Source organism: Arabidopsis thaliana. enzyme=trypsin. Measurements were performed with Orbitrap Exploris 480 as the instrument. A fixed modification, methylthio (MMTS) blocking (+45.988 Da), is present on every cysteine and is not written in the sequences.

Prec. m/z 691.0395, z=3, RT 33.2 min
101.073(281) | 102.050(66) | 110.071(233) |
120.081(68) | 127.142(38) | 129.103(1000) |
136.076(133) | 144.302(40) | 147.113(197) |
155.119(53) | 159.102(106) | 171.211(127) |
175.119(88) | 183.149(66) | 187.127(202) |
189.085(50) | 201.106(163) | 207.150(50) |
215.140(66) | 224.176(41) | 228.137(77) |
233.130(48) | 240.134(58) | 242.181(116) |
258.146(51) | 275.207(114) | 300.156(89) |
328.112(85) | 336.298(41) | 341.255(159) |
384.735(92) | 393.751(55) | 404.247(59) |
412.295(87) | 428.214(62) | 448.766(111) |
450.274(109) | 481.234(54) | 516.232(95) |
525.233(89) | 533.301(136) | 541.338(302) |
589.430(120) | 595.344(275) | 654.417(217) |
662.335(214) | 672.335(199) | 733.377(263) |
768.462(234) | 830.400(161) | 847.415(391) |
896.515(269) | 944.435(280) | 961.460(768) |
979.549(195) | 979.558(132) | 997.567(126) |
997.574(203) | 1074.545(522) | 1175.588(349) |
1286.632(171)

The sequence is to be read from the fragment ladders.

Precursor neutral mass is 2070.097 Da (m/z 691.0395, charge state 3+).

Take water plus a proton (19.018) as the start and read the y series from the C-terminus:
y1 147.113: +128.095 = K
y2 275.207: +128.094 = K
y3 404.247: +129.040 = E
y4 533.301: +129.054 = E
y5 662.335: +129.034 = E
y6 733.377: +71.042 = A
y7 847.415: +114.038 = N
y8 961.460: +114.045 = N
y9 1074.545: +113.085 = L/I
y10 1175.588: +101.043 = T
Beyond the last y ion, up to the whole peptide (MH+): 895.52 = an unresolved gap

With a proton (1.007) as the starting point, the b ladder from the N-terminus reads:
b ion 341.255: +340.248 = an unresolved gap
b ion 412.295: +71.040 = A
b ion 541.338: +129.043 = E
b ion 654.417: +113.079 = L/I
b ion 768.462: +114.045 = N
b ion 896.515: +128.053 = Q
b ion 997.567: +101.052 = T

The steps fix [340.248 Da]AELNQTLNNAEEEKK, where a mass stands for residues that they leave open. Each L may be isoleucine.

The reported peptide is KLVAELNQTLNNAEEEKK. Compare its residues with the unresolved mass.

KLV weighs 340.247, for the gap of 340.248.
The peptide's calculated mass is 2070.096 Da.

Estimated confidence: 99%
What each peak is: 147.113 -> y1; 275.207 -> y2; 404.247 -> y3; 533.301 -> y4; 662.335 -> y5; 733.377 -> y6; 847.415 -> y7; 961.460 -> y8; 481.234 -> y8++; 1074.545 -> y9; 1175.588 -> y10; 341.255 -> b3; 412.295 -> b4; 541.338 -> b5; 654.417 -> b6; 768.462 -> b7; 384.735 -> b7++; 896.515 -> b8; 448.766 -> b8++; 997.567 -> b9; 129.103 -> y1-H2O; 258.146 -> y4-H2O++; 944.435 -> y8-NH3; 1286.632 -> y11-NH3; 224.176 -> b2-H2O; 979.558 -> b9-H2O; 215.140 -> TL internal; 228.137 -> LN internal; 300.156 -> VAE internal; 428.214 -> AELN internal; 516.232 -> EEEK internal